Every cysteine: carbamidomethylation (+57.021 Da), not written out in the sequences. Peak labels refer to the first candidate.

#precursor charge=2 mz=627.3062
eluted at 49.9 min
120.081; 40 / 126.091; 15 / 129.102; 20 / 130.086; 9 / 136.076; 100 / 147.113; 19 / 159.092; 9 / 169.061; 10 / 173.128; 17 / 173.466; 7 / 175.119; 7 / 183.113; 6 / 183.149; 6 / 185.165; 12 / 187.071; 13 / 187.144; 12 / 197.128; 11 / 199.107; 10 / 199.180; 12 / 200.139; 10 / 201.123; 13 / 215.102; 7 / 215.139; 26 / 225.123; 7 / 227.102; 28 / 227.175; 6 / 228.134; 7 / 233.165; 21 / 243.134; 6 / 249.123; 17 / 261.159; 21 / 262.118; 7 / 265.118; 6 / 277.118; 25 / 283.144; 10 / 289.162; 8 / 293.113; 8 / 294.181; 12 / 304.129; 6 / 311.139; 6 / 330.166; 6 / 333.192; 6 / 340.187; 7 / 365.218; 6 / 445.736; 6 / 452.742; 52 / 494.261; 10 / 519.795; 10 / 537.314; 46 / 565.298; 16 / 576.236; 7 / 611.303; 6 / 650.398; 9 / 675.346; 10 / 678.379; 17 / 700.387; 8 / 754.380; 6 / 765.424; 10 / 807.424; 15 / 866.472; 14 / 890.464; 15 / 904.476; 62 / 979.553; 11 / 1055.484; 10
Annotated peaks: 147.113 is y1 | 294.181 is y2 | 365.218 is y3 | 494.261 is y4 | 565.298 is y5 | 678.379 is y6 | 807.424 is y7 | 904.476 is y8 | 452.742 is y8++ | 187.071 is b2 | 129.102 is y1-H2O | 130.086 is y1-NH3 | 169.061 is b2-H2O | 199.107 is int PE-CO | 215.139 is int EI-CO | 225.123 is int EI-H2O | 227.102 is int PE | 243.134 is int EI | 340.187 is int PEI | 611.303 is int PEIAEA | 120.081 is imm. F | 136.076 is imm. Y
Putative peptide: EGYPEIAEAFK [0.99]
Modifications: none; Formula: C58H84N12O19; Precursor mass error: +0.2 ppm; Cleavages seen: 9 of 10; Order not fixed by the main ion series: E1-G2

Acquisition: Protease used: trypsin. Recorded with HCD fragmentation (instrument: Orbitrap Fusion).